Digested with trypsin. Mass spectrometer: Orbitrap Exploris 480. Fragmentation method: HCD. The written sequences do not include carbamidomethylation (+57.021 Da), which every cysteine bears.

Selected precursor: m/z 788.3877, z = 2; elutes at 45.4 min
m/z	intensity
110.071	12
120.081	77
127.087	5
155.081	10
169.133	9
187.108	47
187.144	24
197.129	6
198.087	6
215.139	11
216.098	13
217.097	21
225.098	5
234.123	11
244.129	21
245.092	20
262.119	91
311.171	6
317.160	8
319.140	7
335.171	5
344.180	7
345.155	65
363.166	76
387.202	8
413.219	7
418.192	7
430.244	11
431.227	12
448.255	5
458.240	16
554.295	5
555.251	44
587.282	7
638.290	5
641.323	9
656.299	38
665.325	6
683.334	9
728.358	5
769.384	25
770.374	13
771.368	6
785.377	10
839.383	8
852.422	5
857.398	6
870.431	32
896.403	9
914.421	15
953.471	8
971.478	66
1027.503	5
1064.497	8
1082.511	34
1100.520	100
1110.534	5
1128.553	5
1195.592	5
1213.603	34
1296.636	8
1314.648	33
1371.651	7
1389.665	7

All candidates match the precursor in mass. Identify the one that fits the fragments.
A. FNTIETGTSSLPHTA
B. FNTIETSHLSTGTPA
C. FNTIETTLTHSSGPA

FNTIETTLTHSSGPA (C). Matched b and y ions stand at 7 for A, 9 for B and 14 for C.

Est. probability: 0.99
Ions assigned: y11 (1100.520); b2 (262.119); imm(F) (120.081); b3 (363.166); y10 (971.478); b3-H2O (345.155); y2 (187.108); y6 (555.251); y7 (656.299); y12 (1213.603); y11-H2O (1082.511); y13 (1314.648); y9 (870.431); y8 (769.384); TI-CO internal (187.144); y3 (244.129); b2-NH3 (245.092); b4-H2O (458.240); NT internal (216.098); imm(H) (110.071); TI internal (215.139); a2 (234.123); GP internal (155.081); y13-H2O (1296.636); y10-H2O (953.471); TIE internal (344.180); y5 (418.192); b13 (1389.665); b13-H2O (1371.651); b5-H2O (587.282); TI-H2O internal (197.129); NT-H2O internal (198.087); y12-H2O (1195.592); a3 (335.171); HS internal (225.098); GP-CO internal (127.087); y9-H2O (852.422); y7-H2O (638.290)